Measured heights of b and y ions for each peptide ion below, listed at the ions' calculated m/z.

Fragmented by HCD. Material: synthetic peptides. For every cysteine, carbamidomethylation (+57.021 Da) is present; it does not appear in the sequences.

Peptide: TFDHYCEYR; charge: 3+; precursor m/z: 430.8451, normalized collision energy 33
175.1190 248 y1
249.1234 14 b2
338.1823 502 y2
412.6552 7 b6++
464.1925 324 y6++
467.2249 100 y3
501.2092 17 b4
521.7060 139 y7++
595.2402 62 y8++
627.2555 589 y4
790.3188 999 y5
927.3777 123 y6
1042.4047 53 y7

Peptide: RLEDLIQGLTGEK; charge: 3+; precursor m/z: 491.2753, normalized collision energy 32
147.1128 307 y1
270.1924 14 b2
333.1768 126 y3
370.7187 14 b6++
399.2350 28 b3
423.2400 10 y8++
434.2245 168 y4
463.2587 41 b8++
514.2620 750 b4
537.2955 5 y10++
547.3086 73 y5
604.3301 466 y6
627.3461 999 b5
658.3588 72 y12++
732.3887 331 y7
740.4301 279 b6
845.4727 26 y8
868.4887 52 b7
925.5101 31 b8

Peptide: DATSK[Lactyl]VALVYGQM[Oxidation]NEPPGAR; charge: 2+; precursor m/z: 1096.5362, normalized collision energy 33
175.1190 87 y1
187.0713 37 b2
246.1561 15 y2
288.1190 81 b3
303.1775 16 y3
375.1510 16 b4
400.2303 87 y4
497.2831 999 y5
575.2672 109 b5
626.3256 58 y6
674.3356 99 b6
740.3686 51 y7
745.3727 151 b7
858.4567 94 b8
887.4040 54 y8
957.5251 39 b9
1009.4804 137 b19++
1015.4626 79 y9
1072.4840 273 y10
1235.5474 412 y11
1334.6157 210 y12
1447.6998 133 y13
1518.7369 180 y14
1617.8053 68 y15

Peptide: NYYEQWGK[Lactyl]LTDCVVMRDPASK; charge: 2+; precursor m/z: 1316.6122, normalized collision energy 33
147.1128 108 y1
234.1448 318 y2
278.1135 507 b2
402.2347 999 y4
441.1768 665 b3
570.2195 225 b4
673.3628 207 y6
698.2780 125 b5
804.4033 379 y7
874.9371 95 y15++
884.3574 155 b6
903.4717 242 y8

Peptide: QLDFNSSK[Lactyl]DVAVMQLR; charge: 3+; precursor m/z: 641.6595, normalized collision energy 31
175.1190 449 y1
242.1499 999 b2
288.2030 227 y2
357.1768 177 b3
416.2616 101 y3
504.2453 111 b4
547.3021 381 y4
603.7855 63 b10++
609.8292 83 y10++
618.2882 171 b5
639.3041 22 b11++
646.3705 624 y5
705.3203 127 b6
717.4076 684 y6
754.3585 28 b13++
816.4760 157 y7
841.4143 26 y14++
931.5030 321 y8
1107.4952 122 b9
1131.6190 129 y9
1277.6008 33 b11

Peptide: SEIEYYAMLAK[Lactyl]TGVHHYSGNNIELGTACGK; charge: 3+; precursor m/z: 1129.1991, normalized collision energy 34
147.1128 127 y1
204.1343 117 y2
217.0819 999 b2
330.1660 475 b3
459.2086 431 b4
536.2497 534 y5
593.2712 163 y6
622.2719 119 b5
785.3352 43 b6
810.8754 23 y15++
856.3723 85 b7
987.4128 32 b8
1100.4968 22 b9
1108.0316 31 y20++
1233.5892 41 y12
1511.7162 19 b27++
1529.7192 82 b13

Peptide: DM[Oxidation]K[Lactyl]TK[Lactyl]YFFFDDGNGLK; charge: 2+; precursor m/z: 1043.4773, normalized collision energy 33
147.1128 46 y1
260.1969 10 y2
263.0696 999 b2
317.2183 44 y3
431.2613 17 y4
463.1857 132 b3
488.2827 127 y5
564.2334 46 b4
603.3097 97 y6
718.3366 103 y7
764.3495 15 b5
865.4050 106 y8
1012.4734 173 y9
1159.5419 182 y10
1322.6052 171 y11
1522.7213 63 y12
1623.7689 51 y13
1823.8850 13 y14

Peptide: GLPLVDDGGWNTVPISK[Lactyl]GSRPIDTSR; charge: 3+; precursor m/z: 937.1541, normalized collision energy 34
171.1128 57 b2
175.1190 166 y1
262.1510 26 y2
268.1656 317 b3
363.1987 811 y3
381.2496 123 b4
478.2256 47 y4
480.3181 71 b5
494.7621 37 y9++
594.8202 20 y10++
638.3362 85 y11++
688.3624 145 y6
694.8782 25 y12++
743.4046 787 y13++
792.9388 194 y14++
843.4626 214 y15++
844.4636 95 y7
900.4841 488 y16++
931.4955 30 y8
993.5238 275 y17++
1022.0345 280 y18++
1050.5453 907 y19++
1108.0587 530 y20++
1165.5721 999 y21++
1215.1064 673 y22++
1271.6484 198 y23++
1320.1748 86 y24++
1485.8020 63 y13